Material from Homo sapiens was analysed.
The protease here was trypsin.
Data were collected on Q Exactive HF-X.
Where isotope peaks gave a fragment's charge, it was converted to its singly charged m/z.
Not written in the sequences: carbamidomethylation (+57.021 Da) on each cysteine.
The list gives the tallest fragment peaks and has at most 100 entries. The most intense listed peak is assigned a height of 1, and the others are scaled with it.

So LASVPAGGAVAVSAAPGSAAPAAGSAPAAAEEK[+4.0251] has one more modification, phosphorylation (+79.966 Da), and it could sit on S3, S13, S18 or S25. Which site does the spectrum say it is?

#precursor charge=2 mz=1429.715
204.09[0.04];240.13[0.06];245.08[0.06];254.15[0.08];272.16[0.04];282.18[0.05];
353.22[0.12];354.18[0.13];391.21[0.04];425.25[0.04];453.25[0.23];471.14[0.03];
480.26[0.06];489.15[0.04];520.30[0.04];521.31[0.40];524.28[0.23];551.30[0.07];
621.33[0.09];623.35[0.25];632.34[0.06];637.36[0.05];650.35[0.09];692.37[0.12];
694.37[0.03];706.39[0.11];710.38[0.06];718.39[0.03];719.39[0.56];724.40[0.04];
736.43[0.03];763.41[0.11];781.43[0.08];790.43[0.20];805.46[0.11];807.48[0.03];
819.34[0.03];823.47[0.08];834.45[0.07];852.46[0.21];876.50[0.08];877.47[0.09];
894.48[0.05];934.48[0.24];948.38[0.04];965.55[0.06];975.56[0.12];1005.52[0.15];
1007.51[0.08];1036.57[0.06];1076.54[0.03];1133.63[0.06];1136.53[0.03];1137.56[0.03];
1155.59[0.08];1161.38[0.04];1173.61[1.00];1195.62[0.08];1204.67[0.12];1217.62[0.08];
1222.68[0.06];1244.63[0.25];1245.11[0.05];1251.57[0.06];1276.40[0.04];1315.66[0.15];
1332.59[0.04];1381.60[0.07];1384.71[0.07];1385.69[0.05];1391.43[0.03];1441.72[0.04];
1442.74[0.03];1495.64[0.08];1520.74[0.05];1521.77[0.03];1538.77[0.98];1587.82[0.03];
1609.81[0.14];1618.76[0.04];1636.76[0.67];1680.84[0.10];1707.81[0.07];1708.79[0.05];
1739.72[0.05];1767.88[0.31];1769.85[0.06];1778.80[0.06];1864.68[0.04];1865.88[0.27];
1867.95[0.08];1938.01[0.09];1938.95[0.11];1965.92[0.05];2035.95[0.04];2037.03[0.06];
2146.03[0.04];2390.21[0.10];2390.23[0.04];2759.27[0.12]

The ions y18 at 1636.76, y19 at 1707.81 and y20 at 1778.80 fit S18 and not S13. The ions y10 at 934.48, y13 at 1173.61 and y14 at 1244.63 fit S18 and not S25. Take b10 at 823.47, y18 at 1636.76 and y21 at 1865.88: this evidence fits S18 and not S3. So it is S18: LASVPAGGAVAVSAAPGS[+79.9663]AAPAAGSAPAAAEEK[+4.0251].

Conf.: 99%
Annotation:
240.13 → internal AAP
254.15 → b3-H2O
272.16 → b3
353.22 → b4-H2O
354.18 → internal PAGGA
391.21 → y3-H2O
453.25 → internal PAGGAV
480.26 → y4
521.31 → b6-H2O
551.30 → y5
706.39 → b9-H2O
719.39 → y7
724.40 → b9
790.43 → y8
805.46 → b10-H2O
823.47 → b10
876.50 → b11-H2O
877.47 → y9
934.48 → y10
975.56 → b12-H2O
1005.52 → y11
1076.54 → y12
1133.63 → b14-H2O
1155.59 → y13-H2O
1173.61 → y13
1195.62 → y29-H3PO4^2
1204.67 → b15-H2O
1222.68 → b15
1244.63 → y14
1315.66 → y15
1384.71 → y16-H3PO4
1441.72 → y17-H3PO4
1538.77 → y18-H3PO4
1587.82 → b20-H3PO4
1609.81 → y19-H3PO4
1618.76 → y18-H2O
1636.76 → y18
1680.84 → y20-H3PO4
1707.81 → y19
1767.88 → y21-H3PO4
1778.80 → y20
1865.88 → y21
1938.01 → y23-H3PO4
2035.95 → y23
2037.03 → y24-H3PO4
2390.23 → y29-H3PO4